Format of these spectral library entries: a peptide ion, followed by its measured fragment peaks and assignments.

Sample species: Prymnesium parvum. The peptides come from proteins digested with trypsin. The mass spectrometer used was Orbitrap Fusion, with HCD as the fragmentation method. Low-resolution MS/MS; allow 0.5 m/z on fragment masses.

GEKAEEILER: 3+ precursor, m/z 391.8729
1) 110.06   73
2) 112.08   53
3) 115.06   91
4) 116.12   123
5) 120.09   46
6) 129.13   667
7) 130.11   135
8) 136.02   156
9) 137.11   60
10) 141.09   144
11) 149.04   273
12) 155.13   51
13) 157.08   66 y_1-H2O
14) 158.09   144 y_1-NH3 or b_3++
15) 159.09   160 a_2
16) 161.11   48
17) 175.14   822 y_1
18) 183.09   71
19) 185.15   82
20) 187.17   68 b_2
21) 189.08   99
22) 195.11   95
23) 197.12   91
24) 200.19   90
25) 201.09   89
26) 209.13   56 y_3++
27) 213.14   48
28) 215.14   99
29) 226.11   47
30) 227.14   52
31) 230.04   48
32) 240.15   89
33) 241.12   51
34) 243.13   113
35) 252.27   50
36) 258.07   60 b_5++
37) 260.12   49
38) 269.17   120
39) 286.17   52 y_2-H2O
40) 287.13   109 a_3 or y_2-NH3
41) 293.22   47
42) 297.15   61 b_3-H2O
43) 304.19   512 y_2
44) 311.29   54
45) 329.26   87
46) 359.27   60
47) 360.25   51
48) 368.22   94 b_4-H2O
49) 382.33   71
50) 386.19   111 b_4
51) 399.22   65 y_3-H2O
52) 400.22   109 y_3-NH3
53) 417.22   1000 y_3
54) 426.14   54
55) 515.24   118 b_5
56) 523.27   79
57) 530.35   193 y_4
58) 594.31   62
59) 626.29   108 b_6-H2O
60) 644.28   159 b_6
61) 650.50   67
62) 651.34   488
63) 652.39   51
64) 859.50   47 y_7
Conf.: 99%

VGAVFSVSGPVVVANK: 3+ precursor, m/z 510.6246
1) 129.10   790 a_2 or y_1-H2O
2) 130.16   279
3) 131.19   143
4) 132.14   259
5) 143.11   158
6) 147.13   326 y_1
7) 157.16   263 b_2
8) 159.08   431
9) 165.10   126
10) 171.08   112
11) 175.14   258
12) 185.15   660
13) 186.11   203
14) 187.10   439
15) 197.08   114
16) 199.14   154
17) 201.21   125
18) 213.17   510
19) 226.15   172
20) 227.14   129
21) 228.17   196 b_3
22) 230.10   242
23) 231.02   116
24) 235.17   181
25) 244.16   202 y_2-NH3
26) 258.07   239
27) 261.17   172 y_2
28) 272.21   279
29) 297.25   118
30) 299.18   151
31) 313.75   609
32) 332.14   194 y_3
33) 333.14   119
34) 336.79   140
35) 363.80   119 y_7++
36) 375.22   129
37) 396.14   166
38) 400.35   316
39) 430.28   148
40) 431.29   170 y_4
41) 517.33   215
42) 528.25   223
43) 529.32   266
44) 530.39   172
45) 545.28   338
46) 559.40   393
47) 577.17   142
48) 587.35   164
49) 626.35   1000 b_14-H2O++
50) 629.31   113 y_6
51) 642.30   116 b_7-H2O
52) 659.30   157
53) 692.20   177
54) 699.36   114
55) 700.40   368
56) 708.44   453 y_7-H2O
57) 717.43   392
58) 726.40   136 y_7
59) 743.45   210
60) 807.50   444
61) 808.52   121
62) 870.58   145 y_9
63) 904.44   188
64) 927.42   167
Conf.: 99%

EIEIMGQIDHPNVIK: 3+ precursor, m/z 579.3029
1) 136.12   49
2) 147.16   227 y_1
3) 157.25   114
4) 169.10   103
5) 170.13   49
6) 175.18   42
7) 185.14   157
8) 186.15   156
9) 197.14   598
10) 206.14   41
11) 212.08   37
12) 215.21   1000 a_2
13) 217.19   102
14) 225.12   253 b_2-H2O
15) 243.15   278 b_2
16) 245.13   49
17) 246.14   59
18) 249.16   52
19) 253.08   39
20) 260.24   127 y_2
21) 277.20   61
22) 301.13   117
23) 311.14   74
24) 317.16   162
25) 326.17   43
26) 354.20   226 b_3-H2O
27) 372.17   79 b_3
28) 414.20   69
29) 421.18   42
30) 424.29   42
31) 429.71   45
32) 430.27   115
33) 439.22   58
34) 467.19   44
35) 468.29   39
36) 473.29   43 y_4
37) 523.24   55
38) 543.27   38
39) 551.18   46
40) 552.31   40
41) 560.81   303 y_10++
42) 561.44   38
43) 570.38   344 y_5
44) 626.35   300 y_11++
45) 676.33   44
46) 682.30   78
47) 682.91   105 y_12++
48) 707.49   159 y_6
49) 738.46   54 y_13-H2O++
50) 747.39   52 y_13++
51) 762.39   38
52) 796.47   37
53) 822.50   212 y_7
54) 858.51   54
55) 859.53   151
56) 860.53   62
57) 861.44   111
58) 935.56   160 y_8
59) 974.57   79
60) 992.49   123
61) 1105.49   71
62) 1120.68   184 y_10
63) 1234.65   41 y_11-NH3
64) 1251.67   86 y_11
Conf.: 99%